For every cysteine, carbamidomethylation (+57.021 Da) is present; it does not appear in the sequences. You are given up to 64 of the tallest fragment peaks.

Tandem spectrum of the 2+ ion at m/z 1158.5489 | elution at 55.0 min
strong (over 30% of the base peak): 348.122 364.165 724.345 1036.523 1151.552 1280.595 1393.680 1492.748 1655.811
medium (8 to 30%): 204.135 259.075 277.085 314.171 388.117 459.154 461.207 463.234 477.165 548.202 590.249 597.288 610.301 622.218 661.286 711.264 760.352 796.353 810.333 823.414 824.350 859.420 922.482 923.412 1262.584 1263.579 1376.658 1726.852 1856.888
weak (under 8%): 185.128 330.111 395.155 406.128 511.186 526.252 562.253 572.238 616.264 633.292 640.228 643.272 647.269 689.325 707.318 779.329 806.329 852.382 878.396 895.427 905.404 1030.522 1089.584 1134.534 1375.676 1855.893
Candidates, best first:
  LAEM[Oxidation]EAYVLEN[Deamidated]NVVNFVCGK (85%)
  LAEM[Oxidation]EAYVLENN[Deamidated]VVNFVCGK (15%)
The doubt is over which residue is modified.
Modifications: oxidation on M4 and deamidation on N11
Error: +0.8 ppm
Cleavages seen: 16 of 19
Protein match: Trigger factor (tig, Q0KBK5)
Measured neutral mass: 2315.083 Da
Annotated peaks, taking the likeliest candidate: b2 185.13; y2 204.14; int. EM[Oxidation]-H2O 259.08; int. EM[Oxidation] 277.09; b3 314.17; int. AEM[Oxidation]-H2O 330.11; int. AEM[Oxidation] 348.12; y3 364.17; int. EM[Oxidation]E-H2O 388.12; int. EM[Oxidation]E 406.13; b4 461.21; y4 463.23; int. AEM[Oxidation]E 477.17; int. M[Oxidation]EAY 511.19; b5-CH4SO 526.25; a5 562.25; b5-H2O 572.24; b5 590.25; b6-CH4SO 597.29; y5 610.30; a6 633.29; b6-H2O 643.27; b6 661.29; y6-NH3 707.32; y6 724.35; b7-CH4SO 760.35; a7 796.35; y7 823.41; b7 824.35; b8-CH4SO 859.42; a8 895.43; b8-H2O 905.40; y8 922.48; b8 923.41; y9 1036.52; y10-NH3 1134.53; y10 1151.55; y11-NH3 1263.58; y12-H2O 1375.68; y12-NH3 1376.66; y12 1393.68; y13 1492.75; y14 1655.81; y15 1726.85; y16 1855.89; y16 iso1 1856.89

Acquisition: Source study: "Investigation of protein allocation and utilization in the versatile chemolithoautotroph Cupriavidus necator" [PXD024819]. Organism(s): Cupriavidus necator H16. The sample: strain: H16 (DSM 428); genome: GCA_000009285.2; material: whole cells; setting: chemostat steady state; medium: minimal medium, ammonium limitation (fructose carbon source); dilution rate: 0.25 per hour. enzyme=trypsin. The instrument was Q Exactive HF, and the fragmentation method was HCD.